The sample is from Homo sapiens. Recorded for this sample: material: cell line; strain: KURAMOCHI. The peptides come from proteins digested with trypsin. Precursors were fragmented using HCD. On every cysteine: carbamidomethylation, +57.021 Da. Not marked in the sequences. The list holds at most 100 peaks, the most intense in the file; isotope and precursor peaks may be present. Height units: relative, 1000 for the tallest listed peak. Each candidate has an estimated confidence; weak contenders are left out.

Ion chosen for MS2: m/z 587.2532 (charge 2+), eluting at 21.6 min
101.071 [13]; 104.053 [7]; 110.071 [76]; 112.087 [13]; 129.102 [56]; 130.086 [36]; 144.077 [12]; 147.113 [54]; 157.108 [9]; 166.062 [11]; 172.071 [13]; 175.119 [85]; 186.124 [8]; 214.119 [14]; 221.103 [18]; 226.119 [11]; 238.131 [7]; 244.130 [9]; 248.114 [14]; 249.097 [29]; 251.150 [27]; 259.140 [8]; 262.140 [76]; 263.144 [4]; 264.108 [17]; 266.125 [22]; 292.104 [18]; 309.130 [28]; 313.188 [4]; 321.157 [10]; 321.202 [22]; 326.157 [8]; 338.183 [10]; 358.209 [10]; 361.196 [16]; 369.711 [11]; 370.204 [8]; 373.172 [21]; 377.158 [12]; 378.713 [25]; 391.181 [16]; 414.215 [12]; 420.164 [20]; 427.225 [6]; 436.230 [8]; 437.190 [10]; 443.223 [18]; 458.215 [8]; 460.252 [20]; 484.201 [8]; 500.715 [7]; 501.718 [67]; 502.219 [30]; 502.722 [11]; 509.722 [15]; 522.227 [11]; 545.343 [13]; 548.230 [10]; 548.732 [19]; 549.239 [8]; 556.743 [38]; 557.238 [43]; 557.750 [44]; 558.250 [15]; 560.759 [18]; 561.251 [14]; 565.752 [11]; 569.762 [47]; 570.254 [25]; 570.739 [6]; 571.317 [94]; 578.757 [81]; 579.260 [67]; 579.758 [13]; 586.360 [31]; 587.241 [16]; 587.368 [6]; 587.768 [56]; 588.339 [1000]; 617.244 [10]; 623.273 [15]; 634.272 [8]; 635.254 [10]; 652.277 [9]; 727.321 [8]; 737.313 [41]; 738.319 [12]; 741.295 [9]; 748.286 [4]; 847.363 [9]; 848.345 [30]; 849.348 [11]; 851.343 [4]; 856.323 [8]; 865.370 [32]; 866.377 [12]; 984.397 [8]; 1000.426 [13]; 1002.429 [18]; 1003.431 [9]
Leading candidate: (carb)-QHQNTMEDK
Conf.: 99%
Other candidates: none close
Precursor mass error: +3.2 ppm; Matched intensity: 26%; From protein: DNA-dependent protein kinase catalytic subunit (PRKDC, P78527); Organism: Homo sapiens; Observed mass: 1172.492 Da; Residues the ladder does not order: none
Peak annotations: {"101.07": "immonium Q", "104.05": "immonium M", "110.07": "immonium H", "129.10": "y1-18", "130.09": "y1-17", "144.08": "a1", "147.11": "y1", "172.07": "b1", "244.13": "y2-18", "262.14": "y2", "263.14": "y2 iso1", "292.10": "b2-17", "309.13": "b2", "373.17": "y3-18", "391.18": "y3", "420.16": "b3-17", "437.19": "b3", "501.72": "y8(2+)", "502.22": "y8(2+) iso1", "502.72": "y8(2+) iso2", "522.23": "y4", "623.27": "y5", "634.27": "b5-18", "635.25": "b5-17", "652.28": "b5", "737.31": "y6", "738.32": "y6 iso1", "847.36": "y7-18", "848.35": "y7-17", "849.35": "y7-17 iso1", "865.37": "y7", "866.38": "y7 iso1", "1002.43": "y8", "1003.43": "y8 iso1"}